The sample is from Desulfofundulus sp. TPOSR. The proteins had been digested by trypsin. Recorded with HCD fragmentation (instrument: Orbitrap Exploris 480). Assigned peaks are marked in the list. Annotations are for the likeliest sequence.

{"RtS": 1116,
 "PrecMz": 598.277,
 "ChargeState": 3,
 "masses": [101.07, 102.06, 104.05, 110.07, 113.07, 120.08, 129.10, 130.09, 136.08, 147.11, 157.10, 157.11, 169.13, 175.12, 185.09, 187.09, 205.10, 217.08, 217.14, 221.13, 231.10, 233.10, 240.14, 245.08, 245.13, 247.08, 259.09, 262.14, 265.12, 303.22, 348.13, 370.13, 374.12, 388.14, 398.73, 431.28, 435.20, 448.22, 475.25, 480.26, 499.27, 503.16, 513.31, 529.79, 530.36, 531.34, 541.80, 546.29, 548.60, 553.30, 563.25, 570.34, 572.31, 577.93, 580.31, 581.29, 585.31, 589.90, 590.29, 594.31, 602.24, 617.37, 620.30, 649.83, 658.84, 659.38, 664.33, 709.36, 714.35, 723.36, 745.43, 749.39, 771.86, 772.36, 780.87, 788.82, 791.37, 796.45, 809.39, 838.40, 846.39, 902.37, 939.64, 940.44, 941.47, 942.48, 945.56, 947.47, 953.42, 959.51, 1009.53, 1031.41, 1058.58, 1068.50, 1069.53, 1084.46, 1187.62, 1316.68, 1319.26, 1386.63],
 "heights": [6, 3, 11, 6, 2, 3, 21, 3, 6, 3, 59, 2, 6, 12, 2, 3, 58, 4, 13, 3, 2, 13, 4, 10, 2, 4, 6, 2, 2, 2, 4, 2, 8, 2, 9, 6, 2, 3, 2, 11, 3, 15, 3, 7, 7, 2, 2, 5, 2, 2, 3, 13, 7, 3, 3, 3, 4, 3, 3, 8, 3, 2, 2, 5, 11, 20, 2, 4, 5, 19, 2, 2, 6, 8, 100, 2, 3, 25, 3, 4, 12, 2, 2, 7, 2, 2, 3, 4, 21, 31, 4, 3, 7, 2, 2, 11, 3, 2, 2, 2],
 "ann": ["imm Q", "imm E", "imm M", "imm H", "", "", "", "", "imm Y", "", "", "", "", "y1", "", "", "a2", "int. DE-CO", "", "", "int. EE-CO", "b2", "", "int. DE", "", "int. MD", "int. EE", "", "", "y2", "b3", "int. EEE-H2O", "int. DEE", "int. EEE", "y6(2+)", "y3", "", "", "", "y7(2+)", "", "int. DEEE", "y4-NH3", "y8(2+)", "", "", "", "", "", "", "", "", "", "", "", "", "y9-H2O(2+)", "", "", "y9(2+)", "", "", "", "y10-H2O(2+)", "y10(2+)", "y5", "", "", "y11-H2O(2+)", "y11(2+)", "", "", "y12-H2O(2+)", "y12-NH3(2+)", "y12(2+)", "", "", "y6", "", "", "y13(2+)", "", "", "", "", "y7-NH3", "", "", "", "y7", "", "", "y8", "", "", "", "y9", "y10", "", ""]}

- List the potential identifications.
  1. TMDEEEVYHEVQKR (strong)

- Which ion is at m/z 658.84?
  mz=658.84; ion=y10(2+); description=the last 10 residues (EEVYHEVQKR), charge 2+

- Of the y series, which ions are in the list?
  y1, y2, y3, y5, y6, y7, y8, y9, y10, y11, y12 and y13.